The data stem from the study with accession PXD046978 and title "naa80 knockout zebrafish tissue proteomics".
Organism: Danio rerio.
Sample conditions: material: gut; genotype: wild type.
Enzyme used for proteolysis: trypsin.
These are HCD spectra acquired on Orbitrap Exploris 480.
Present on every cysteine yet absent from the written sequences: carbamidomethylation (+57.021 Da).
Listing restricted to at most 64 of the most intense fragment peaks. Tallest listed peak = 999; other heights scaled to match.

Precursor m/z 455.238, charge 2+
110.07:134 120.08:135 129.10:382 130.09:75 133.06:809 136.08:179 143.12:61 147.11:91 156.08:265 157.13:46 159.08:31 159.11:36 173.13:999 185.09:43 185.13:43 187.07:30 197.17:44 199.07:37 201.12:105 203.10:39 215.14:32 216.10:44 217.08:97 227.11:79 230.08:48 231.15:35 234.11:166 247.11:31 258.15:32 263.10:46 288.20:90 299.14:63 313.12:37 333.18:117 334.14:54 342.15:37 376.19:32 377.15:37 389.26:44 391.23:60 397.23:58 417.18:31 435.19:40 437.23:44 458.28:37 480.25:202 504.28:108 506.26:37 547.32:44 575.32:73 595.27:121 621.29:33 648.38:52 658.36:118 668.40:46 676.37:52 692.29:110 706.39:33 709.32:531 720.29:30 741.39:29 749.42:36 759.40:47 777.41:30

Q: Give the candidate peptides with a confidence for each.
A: KIFDATTN
Reliability: firm

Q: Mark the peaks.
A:
- 133.06: y1
- 234.11: y2
- 120.08: immonium F
- 658.36: b6-H2O
- 504.28: b4
- 217.08: y2-NH3
- 575.32: b5
- 334.14: internal-FDA
- 676.37: b6
- 648.38: a6
- 759.40: b7-H2O
- 389.26: b3
- 216.10: y2-H2O
- 547.32: a5
- 435.19: internal-FDAT
- 749.42: a7
- 376.19: internal-IFD
- 777.41: b7

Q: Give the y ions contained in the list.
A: y1 and y2.